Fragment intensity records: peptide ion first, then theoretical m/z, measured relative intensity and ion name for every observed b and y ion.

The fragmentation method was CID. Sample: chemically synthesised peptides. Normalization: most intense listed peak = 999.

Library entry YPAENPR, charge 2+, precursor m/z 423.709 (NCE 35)
175.12[3] "y1"
258.13[1] "y4^2"
261.12[94] "b2"
272.17[30] "y2"
293.65[9] "y5^2"
332.16[24] "b3"
342.18[999] "y6^2"
386.21[75] "y3"
461.20[22] "b4"
515.26[108] "y4"
575.25[9] "b5"
586.29[470] "y5"
672.30[1] "b6"
683.35[140] "y6"

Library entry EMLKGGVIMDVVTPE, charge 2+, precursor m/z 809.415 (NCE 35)
245.11[381] "y2"
261.09[143] "b2"
346.16[245] "y3"
358.19[60] "b7^2"
374.17[54] "b3"
445.23[65] "y4"
480.26[32] "b9^2"
502.27[20] "b4"
544.30[120] "y5"
559.29[28] "b5"
587.30[148] "b11^2"
616.31[43] "b6"
659.32[136] "y6"
679.37[781] "y13^2"
687.36[708] "b13^2"
715.38[249] "b7"
744.89[447] "y14^2"
790.37[153] "y7"
828.46[90] "b8"
903.45[148] "y8"
959.51[124] "b9"
1002.52[37] "y9"
1059.54[18] "y10"
1074.53[104] "b10"
1116.56[45] "y11"
1173.60[173] "b11"
1244.66[40] "y12"
1272.67[369] "b12"
1357.74[333] "y13"
1373.72[999] "b13"
1470.77[18] "b14"

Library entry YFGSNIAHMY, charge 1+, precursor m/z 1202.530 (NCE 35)
368.16[3] "b3"
450.18[118] "y3"
455.19[3] "b4"
521.22[79] "y4"
569.24[4] "b5"
634.30[33] "y5"
682.32[32] "b6"
748.34[20] "y6"
753.36[42] "b7"
835.38[24] "y7"
890.42[558] "b8"
892.40[112] "y8"
1021.46[999] "b9"
1039.47[50] "y9"

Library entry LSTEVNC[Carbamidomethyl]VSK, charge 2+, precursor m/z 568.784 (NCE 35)
201.12[118] "b2"
234.14[115] "y2"
302.17[18] "b3"
304.15[8] "y5^2"
333.21[51] "y3"
353.68[14] "y6^2"
418.20[35] "y7^2"
431.21[161] "b4"
468.73[559] "y8^2"
493.24[125] "y4"
512.24[285] "y9^2"
530.28[117] "b5"
607.29[768] "y5"
644.33[31] "b6"
706.36[999] "y6"
804.36[27] "b7"
835.40[640] "y7"
903.42[83] "b8"
936.45[721] "y8"
990.46[77] "b9"
1023.48[230] "y9"

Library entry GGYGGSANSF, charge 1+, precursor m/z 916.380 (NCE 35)
278.11[11] "b3"
335.14[20] "b4"
367.16[46] "y3"
392.16[52] "b5"
438.20[62] "y4"
479.19[119] "b6"
525.23[103] "y5"
550.23[349] "b7"
582.25[138] "y6"
639.27[592] "y7"
664.27[518] "b8"
751.30[999] "b9"
802.34[548] "y8"
859.36[25] "y9"

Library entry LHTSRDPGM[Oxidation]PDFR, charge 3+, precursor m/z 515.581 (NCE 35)
175.12[7] "y1"
176.60[1] "b3^2"
251.15[248] "b2"
267.64[3] "y4^2"
298.17[2] "b5^2"
322.19[699] "y2"
341.15[3] "y5^2"
352.20[35] "b3"
355.68[39] "b6^2"
404.21[6] "b7^2"
418.19[23] "y7^2"
432.72[1] "b8^2"
437.21[6] "y3"
439.23[4] "b4"
475.71[3] "y8^2"
506.24[163] "b9^2"
534.27[31] "y4"
553.76[3] "y9^2"
554.76[1] "b10^2"
595.33[13] "b5"
597.27[73] "y10^2"
612.28[625] "b11^2"
647.80[999] "y11^2"
681.30[3] "y5"
710.36[24] "b6"
716.33[11] "y12^2"
738.32[1] "y6"
807.41[1] "b7"
835.38[35] "y7"
864.43[4] "b8"
950.40[1] "y8"
1011.47[4] "b9"

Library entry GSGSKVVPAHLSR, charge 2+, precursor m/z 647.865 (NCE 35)
202.08[1] "b3"
262.15[21] "y2"
289.11[30] "b4"
308.18[3] "b7^2"
340.70[4] "y6^2"
375.24[21] "y3"
390.23[6] "y7^2"
392.22[1] "b9^2"
417.21[67] "b5"
460.75[11] "b10^2"
503.81[60] "y9^2"
512.29[34] "y4"
516.28[207] "b6"
517.29[48] "b11^2"
547.33[23] "y10^2"
560.81[6] "b12^2"
575.84[41] "y11^2"
583.33[36] "y5"
615.35[419] "b7"
619.35[37] "y12^2"
680.38[999] "y6"
712.40[10] "b8"
779.45[612] "y7"
783.44[22] "b9"
878.52[459] "y8"
920.49[19] "b10"
1006.62[31] "y9"
1033.58[21] "b11"
1093.65[5] "y10"
1120.61[21] "b12"
1150.67[1] "y11"